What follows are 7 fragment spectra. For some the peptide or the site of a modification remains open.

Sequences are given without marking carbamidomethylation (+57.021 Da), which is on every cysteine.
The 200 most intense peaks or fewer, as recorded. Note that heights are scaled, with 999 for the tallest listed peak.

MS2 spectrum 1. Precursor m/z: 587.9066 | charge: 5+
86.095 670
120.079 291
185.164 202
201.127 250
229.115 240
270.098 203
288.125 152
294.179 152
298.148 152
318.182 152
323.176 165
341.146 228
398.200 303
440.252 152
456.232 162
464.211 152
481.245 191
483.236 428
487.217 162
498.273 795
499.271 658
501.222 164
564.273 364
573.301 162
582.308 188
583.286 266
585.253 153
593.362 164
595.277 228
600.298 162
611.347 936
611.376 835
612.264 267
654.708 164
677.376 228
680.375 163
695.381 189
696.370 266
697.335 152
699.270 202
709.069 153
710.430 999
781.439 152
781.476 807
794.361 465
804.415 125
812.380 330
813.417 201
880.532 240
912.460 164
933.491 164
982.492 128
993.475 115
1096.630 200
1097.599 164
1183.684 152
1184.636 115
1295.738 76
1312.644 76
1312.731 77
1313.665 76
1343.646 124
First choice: TGPAATTLPDGAAAESLVESSEVAVIGFFK
Est. probability: 90%
Next best: none close
Modified residues: none | Backbone bonds with an ion: 9 of 29
Peak labels:
| m/z | ion |
|---|---|
| 294.179 | y2 +FK |
| 498.273 | y4 +GF |
| 611.347 | y5 +I |
| 710.430 | y6 +V |
| 781.476 | y7 +A |
| 880.532 | y8 +V |
| 398.200 | b5 |
| 600.298 | b7 +TT |
| 982.492 | b11 |
| 933.491 | y18-NH3^2+ |
| 481.245 | b6-H2O |
| 695.381 | b8-H2O |
| 318.182 | int(IGF) |
| 341.146 | int(PDGA) |
| 86.095 | immonium L/I |
| 120.079 | immonium F |

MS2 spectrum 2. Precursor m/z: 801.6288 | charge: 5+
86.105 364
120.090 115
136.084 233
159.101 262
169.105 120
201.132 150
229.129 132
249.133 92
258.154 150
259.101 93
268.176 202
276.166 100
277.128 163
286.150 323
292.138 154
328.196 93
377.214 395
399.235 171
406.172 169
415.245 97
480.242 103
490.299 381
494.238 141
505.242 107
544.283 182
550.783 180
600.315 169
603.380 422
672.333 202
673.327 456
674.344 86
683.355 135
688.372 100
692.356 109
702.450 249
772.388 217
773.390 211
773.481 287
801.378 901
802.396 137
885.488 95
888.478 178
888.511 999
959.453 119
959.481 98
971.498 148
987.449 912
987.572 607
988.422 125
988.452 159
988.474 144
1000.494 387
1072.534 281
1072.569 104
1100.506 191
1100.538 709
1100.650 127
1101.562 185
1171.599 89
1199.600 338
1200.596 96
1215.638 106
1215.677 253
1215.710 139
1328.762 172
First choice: ERVTGEEWLVTTVGAYLPAVFEEVLDLVDAVILTEK
Est. probability: 90%
Next best: none close
Modified residues: none | Backbone bonds with an ion: 13 of 35
Peak labels:
| m/z | ion |
|---|---|
| 603.380 | y5 |
| 702.450 | y6 +V |
| 773.481 | y7 +A |
| 888.511 | y8 +D |
| 987.572 | y9 +V |
| 1100.650 | y10 +L |
| 1215.677 | y11 +D |
| 1328.762 | y12 +L |
| 286.150 | b2 +ER |
| 672.333 | b6 |
| 987.449 | b8 +EW |
| 494.238 | b8^2+ |
| 1100.538 | b9 +L |
| 550.783 | b9^2+ |
| 1199.600 | b10 +V |
| 600.315 | b10^2+ |
| 692.356 | b12-H2O^2+ |
| 1215.638 | b22-H2O^2+ |
| 258.154 | a2 |
| 959.453 | a8 |
| 988.452 | b8 13C |
| 1200.596 | b10 13C |

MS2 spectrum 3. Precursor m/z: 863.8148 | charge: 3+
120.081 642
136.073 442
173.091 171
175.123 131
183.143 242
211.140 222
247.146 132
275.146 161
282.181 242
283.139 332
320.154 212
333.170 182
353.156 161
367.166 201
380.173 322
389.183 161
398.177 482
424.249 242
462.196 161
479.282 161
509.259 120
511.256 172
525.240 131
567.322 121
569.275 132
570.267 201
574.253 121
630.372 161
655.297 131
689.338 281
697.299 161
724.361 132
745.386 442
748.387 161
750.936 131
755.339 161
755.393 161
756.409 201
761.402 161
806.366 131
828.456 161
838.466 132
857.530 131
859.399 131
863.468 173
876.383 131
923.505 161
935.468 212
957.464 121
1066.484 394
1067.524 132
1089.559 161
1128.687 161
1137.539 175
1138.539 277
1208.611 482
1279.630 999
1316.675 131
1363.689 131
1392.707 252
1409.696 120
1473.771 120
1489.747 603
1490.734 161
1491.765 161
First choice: DIIHNPQALSPQFTGILQLLQSR
Est. probability: 55%
Next best: anything else (prob. 45%)
Peak labels:
| m/z | ion |
|---|---|
| 175.123 | y1 +R |
| 857.530 | y7 |
| 1128.687 | y10 +TGI |
| 750.936 | y13^2+ +PQF |
| 923.505 | b17^2+ |
| 120.081 | immonium F |

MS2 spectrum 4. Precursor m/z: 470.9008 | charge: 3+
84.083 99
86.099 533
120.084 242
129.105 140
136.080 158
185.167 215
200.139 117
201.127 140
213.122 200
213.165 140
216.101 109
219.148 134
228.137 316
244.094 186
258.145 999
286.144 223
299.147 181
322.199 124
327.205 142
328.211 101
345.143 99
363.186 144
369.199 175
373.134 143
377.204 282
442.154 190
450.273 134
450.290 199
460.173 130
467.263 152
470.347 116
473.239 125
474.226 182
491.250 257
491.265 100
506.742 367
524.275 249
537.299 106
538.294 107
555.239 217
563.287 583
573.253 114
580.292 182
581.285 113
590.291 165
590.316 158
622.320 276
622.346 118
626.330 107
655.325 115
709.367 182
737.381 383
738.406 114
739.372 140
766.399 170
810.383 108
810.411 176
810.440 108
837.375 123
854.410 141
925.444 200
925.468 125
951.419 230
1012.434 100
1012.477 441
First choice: no reliable match

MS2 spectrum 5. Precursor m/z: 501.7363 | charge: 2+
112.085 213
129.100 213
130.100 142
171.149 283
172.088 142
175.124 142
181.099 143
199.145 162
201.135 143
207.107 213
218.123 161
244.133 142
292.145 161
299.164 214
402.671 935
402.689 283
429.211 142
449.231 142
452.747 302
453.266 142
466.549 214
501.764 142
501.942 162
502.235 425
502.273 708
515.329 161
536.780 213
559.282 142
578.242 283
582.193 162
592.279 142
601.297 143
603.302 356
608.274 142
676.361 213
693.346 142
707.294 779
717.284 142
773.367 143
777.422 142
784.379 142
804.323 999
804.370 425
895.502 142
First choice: none found

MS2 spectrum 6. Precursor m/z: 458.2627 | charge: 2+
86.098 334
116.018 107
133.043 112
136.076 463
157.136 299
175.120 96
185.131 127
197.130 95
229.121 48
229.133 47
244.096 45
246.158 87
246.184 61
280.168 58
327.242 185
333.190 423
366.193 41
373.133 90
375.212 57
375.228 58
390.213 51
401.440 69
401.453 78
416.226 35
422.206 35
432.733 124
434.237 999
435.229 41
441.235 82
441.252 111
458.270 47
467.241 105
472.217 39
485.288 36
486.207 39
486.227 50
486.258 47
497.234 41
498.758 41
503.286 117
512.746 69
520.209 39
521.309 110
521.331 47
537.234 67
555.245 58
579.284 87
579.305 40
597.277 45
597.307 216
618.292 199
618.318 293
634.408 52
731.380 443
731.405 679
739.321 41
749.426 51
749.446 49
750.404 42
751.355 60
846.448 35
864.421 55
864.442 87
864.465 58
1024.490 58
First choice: ALIDQEVK
Est. probability: 85%
Next best: anything else (prob. 15%)
Modified residues: none | Backbone bonds with an ion: 5 of 7
Peak labels:
| m/z | ion |
|---|---|
| 246.184 | y2 +VK |
| 375.228 | y3 +E |
| 503.286 | y4 +Q |
| 618.318 | y5 +D |
| 731.405 | y6 +I |
| 185.131 | b2 +AL |
| 486.258 | y4-NH3 |
| 157.136 | a2 |
| 486.227 | int(IDQE) |
| 86.098 | immonium L/I |

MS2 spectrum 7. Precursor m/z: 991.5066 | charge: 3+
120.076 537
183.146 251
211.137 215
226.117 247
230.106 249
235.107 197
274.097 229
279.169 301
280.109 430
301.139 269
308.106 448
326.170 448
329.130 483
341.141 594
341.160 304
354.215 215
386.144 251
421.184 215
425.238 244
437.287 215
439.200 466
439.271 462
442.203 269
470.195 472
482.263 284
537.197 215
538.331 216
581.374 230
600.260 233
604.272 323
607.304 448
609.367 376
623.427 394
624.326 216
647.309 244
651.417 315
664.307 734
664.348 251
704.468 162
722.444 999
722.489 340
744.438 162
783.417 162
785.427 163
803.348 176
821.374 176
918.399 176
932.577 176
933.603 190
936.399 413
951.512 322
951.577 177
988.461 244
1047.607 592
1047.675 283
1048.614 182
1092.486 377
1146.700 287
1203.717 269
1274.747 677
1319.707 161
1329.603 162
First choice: unidentified

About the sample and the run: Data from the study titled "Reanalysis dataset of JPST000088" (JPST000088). organism=Homo sapiens. The peptides result from digestion with trypsin. The instrument was TripleTOF 5600.